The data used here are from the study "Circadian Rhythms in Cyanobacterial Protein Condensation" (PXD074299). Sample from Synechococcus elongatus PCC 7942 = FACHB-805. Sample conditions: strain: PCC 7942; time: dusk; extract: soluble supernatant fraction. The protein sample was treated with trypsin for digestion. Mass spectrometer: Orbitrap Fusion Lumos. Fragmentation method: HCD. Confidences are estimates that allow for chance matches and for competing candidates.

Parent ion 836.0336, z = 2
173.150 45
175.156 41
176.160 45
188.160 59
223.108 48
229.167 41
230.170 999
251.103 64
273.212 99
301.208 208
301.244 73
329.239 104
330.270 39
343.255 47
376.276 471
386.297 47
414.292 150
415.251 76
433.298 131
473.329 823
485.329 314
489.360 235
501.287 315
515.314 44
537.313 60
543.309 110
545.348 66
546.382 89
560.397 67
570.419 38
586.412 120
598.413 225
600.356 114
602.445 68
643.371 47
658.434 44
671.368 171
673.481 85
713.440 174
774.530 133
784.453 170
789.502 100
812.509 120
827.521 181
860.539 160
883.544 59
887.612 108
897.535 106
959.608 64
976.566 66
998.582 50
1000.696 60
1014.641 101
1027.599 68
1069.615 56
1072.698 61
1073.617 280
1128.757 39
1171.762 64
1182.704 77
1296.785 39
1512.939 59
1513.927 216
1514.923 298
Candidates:
* (+229.16)-ANQQIITAILK(+229.16)	very high, 99%
Modified residues: a TMT 6/10/11-plex tag on the N-terminus and a TMT 6/10/11-plex tag on K11 | Elemental formula: C70[13C]8H137N17[15N]2O20 | Monoisotopic mass: 1670.0496 Da | Matched intensity: 41% | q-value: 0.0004 | Protein match: Adenine DNA glycosylase (Synpcc7942_0673, Q31QG4) | Residues whose order the peaks leave open: none
Annotation: y1 376.276 | y2 489.360 | y3 602.445 | y4 673.481 | y5 774.530 | y6 887.612 | y7 1000.696 | y8 1128.757 | b1 301.208 | b2 415.251 | b3 543.309 | b4 671.368 | b5 784.453 | b6 897.535 | b7 998.582 | b8 1069.615 | b9 1182.704 | a1 273.212 | a3 515.314 | a4 643.371 | p-NH3^2+ 827.521 | intact tag 230.170
Looks chimeric with: (+229.16)-VGDVLVAGSVLGK(+229.16)/2 at m/z 836.53, with y2 433.298 | b3 501.287 | y3 546.382 | b4 600.356 | b5 713.440 | y6 789.502 | b6 812.509 | y7 860.539 | b7 883.544 | y8 959.608 | b9 1027.599 | y9 1072.698 | y10 1171.762 | b12 1296.785